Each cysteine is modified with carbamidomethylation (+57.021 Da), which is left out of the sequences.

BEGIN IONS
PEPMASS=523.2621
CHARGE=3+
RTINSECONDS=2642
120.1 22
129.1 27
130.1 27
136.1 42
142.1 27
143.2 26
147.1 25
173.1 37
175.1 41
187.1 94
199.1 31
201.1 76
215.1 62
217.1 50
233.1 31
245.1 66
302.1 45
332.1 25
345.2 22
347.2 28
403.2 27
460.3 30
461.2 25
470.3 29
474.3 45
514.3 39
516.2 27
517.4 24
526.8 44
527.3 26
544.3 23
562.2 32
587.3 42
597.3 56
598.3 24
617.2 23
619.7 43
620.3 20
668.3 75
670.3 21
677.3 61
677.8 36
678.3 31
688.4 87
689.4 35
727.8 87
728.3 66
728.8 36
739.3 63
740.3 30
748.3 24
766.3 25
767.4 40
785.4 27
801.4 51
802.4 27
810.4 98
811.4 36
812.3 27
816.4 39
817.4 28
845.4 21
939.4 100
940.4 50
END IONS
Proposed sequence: ITDDALEAAAHLGDR
Chance of being right: 0.99
Also possible: none found
Bond coverage: 13 of 14
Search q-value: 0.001
Order taken from the database: G13-D14
Peaks accounted for: y(1) = 175.1, a(2) = 187.1, b(2) = 215.1, a(3) = 302.1, y(3) = 347.2, y(4) = 460.3, y(9)(2+) = 470.3, b(5) = 516.2, y(10)(2+) = 526.8, y(11)(2+) = 562.2, y(5) = 597.3, y(5) M+1 = 598.3, y(12)(2+) = 619.7, y(6) = 668.3, y(13)(2+) = 677.3, y(14)(2+) = 727.8, y(7) = 739.3, y(7) M+1 = 740.3, y(8) = 810.4, y(8) M+1 = 811.4, y(9) = 939.4, y(9) M+1 = 940.4

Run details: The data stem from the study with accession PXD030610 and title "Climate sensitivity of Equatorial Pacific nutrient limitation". Sample conditions: organism: marine plankton community; material: filtered near-surface seawater particles. Proteins were proteolysed with trypsin. The instrument was Orbitrap Fusion. Expect fragment mass errors of up to 0.5 m/z.